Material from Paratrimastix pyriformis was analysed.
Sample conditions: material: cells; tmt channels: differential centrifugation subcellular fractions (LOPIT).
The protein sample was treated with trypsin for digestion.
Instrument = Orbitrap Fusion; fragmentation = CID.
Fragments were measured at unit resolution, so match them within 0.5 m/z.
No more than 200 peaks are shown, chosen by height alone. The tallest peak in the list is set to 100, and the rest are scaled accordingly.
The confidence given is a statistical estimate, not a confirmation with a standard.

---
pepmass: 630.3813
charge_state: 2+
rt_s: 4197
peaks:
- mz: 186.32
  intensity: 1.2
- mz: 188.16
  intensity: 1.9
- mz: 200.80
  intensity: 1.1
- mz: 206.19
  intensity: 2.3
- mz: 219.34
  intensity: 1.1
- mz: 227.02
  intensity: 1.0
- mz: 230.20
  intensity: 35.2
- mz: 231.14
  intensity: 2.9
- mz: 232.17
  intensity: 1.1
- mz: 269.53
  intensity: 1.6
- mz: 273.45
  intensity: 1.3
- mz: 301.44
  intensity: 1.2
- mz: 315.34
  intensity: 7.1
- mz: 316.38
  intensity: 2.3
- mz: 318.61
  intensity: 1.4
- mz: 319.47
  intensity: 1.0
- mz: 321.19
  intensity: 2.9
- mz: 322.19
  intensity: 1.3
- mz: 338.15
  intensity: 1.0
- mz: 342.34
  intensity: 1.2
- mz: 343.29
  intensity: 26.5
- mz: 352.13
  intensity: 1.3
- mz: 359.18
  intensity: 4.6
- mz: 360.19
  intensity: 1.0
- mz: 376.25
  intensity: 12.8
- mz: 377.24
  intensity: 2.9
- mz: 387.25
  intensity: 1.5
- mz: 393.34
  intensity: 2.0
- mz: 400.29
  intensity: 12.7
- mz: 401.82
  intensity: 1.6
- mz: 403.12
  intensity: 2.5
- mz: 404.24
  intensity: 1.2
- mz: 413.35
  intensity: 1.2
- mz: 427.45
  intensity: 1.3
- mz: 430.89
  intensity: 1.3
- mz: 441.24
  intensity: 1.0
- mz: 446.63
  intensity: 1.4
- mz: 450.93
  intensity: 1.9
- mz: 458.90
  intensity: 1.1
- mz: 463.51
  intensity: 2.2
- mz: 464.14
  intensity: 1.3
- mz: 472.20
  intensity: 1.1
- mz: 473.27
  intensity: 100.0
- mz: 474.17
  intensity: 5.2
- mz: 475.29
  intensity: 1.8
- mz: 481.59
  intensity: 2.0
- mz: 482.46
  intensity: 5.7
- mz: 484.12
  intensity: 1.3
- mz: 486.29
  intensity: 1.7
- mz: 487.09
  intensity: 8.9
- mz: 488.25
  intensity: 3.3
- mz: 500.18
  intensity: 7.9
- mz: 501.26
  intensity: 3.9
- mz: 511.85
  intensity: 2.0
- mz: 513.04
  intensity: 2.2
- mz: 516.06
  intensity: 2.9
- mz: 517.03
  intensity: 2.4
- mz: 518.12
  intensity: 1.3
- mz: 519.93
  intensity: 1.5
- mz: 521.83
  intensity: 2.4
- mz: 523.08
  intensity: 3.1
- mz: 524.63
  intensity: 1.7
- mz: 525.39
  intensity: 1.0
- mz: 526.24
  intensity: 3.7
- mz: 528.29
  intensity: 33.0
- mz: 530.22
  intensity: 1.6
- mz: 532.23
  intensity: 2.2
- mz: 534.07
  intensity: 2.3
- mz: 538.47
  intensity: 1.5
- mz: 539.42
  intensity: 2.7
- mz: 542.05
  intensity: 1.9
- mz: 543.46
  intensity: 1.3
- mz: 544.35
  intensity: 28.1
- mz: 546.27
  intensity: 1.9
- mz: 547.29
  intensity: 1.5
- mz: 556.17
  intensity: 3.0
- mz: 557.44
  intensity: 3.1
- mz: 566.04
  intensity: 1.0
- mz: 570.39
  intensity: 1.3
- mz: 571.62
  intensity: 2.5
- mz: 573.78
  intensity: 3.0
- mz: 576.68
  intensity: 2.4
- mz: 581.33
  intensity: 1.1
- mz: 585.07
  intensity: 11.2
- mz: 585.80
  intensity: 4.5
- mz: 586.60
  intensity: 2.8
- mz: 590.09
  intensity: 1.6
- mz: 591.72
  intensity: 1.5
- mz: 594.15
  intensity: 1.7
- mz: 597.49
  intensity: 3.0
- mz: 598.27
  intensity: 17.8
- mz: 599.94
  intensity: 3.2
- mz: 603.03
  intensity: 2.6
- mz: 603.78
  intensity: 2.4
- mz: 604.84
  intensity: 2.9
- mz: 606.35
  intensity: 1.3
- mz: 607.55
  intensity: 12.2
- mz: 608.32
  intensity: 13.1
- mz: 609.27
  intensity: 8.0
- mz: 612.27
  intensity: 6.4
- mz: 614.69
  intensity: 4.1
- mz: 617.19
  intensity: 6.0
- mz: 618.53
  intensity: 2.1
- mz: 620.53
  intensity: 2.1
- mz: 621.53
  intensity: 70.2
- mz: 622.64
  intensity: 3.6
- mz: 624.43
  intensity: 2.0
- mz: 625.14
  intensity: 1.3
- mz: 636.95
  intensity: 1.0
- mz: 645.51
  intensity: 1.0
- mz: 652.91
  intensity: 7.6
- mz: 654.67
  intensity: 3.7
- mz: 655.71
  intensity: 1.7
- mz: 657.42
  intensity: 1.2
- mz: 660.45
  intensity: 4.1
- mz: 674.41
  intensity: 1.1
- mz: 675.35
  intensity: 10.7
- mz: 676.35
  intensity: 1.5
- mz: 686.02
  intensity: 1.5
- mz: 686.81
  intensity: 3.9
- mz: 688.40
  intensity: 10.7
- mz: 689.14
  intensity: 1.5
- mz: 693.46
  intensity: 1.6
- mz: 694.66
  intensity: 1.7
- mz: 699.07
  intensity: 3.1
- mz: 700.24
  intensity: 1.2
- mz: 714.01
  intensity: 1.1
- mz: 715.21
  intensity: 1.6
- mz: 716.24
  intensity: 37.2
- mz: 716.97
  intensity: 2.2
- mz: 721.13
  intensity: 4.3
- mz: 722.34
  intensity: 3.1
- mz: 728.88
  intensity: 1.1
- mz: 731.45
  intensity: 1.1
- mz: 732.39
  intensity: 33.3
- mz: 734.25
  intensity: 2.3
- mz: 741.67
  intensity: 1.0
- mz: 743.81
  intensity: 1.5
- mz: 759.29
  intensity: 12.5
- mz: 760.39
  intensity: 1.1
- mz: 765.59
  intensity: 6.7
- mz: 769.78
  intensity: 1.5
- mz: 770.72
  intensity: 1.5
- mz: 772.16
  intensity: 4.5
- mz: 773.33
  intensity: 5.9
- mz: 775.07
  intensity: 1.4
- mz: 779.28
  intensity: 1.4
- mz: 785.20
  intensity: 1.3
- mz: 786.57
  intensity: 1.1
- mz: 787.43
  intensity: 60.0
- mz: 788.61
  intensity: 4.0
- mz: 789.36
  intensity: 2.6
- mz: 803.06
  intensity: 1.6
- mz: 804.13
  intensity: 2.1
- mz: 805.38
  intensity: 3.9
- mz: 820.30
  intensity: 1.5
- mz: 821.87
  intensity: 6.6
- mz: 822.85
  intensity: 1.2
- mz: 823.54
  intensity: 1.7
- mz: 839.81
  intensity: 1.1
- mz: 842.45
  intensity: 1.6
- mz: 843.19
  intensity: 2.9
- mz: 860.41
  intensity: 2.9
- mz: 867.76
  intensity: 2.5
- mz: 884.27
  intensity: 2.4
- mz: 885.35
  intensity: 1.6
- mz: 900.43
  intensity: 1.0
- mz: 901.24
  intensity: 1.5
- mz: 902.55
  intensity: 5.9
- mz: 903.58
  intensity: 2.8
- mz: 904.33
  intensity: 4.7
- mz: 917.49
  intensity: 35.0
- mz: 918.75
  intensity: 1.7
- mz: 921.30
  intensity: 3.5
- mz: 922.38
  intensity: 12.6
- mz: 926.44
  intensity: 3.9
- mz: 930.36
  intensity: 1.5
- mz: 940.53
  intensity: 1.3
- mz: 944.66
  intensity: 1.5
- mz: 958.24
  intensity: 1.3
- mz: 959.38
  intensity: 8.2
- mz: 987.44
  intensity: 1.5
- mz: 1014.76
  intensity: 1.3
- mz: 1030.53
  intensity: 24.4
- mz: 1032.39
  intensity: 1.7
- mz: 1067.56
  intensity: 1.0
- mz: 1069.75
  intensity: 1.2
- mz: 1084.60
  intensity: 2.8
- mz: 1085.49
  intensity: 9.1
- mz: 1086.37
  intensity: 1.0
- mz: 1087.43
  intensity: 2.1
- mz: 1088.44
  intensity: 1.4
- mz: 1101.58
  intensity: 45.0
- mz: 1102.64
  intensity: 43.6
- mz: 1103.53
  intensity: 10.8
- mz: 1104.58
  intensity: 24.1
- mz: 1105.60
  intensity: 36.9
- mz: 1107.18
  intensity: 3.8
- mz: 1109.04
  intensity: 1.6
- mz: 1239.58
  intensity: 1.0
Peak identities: 376.25: y1 +K(tmt), 473.27: y2 +P, 544.35: y3 +A, 675.35: y4 +M, 732.39: y5 +G, 860.41: y6 +Q, 917.49: y7 +G, 343.29: b1 +(tmt)-L, 400.29: b2 +G, 528.29: b3 +Q, 716.24: b5 +GM, 787.43: b6 +A, 359.18: y1-NH3, 688.40: a5, 621.53: parent-H2O^2, 360.19: y1-NH3 isotope, 377.24: y1 isotope, 474.17: y2 isotope, 676.35: y4 isotope, 788.61: b6 isotope
Suggested sequence: (tmt)-LGQGMAPK(tmt) - 0.99
Modified residues: a TMT 6/10/11-plex tag on the N-terminus and a TMT 6/10/11-plex tag on K8
Monoisotopic mass: 1258.7473 Da
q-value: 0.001
Protein: Ras-related protein Rab-1A (PAPYR_3718, A0ABQ8UNY9)
Species: Paratrimastix pyriformis
Order not shown by the fragments: none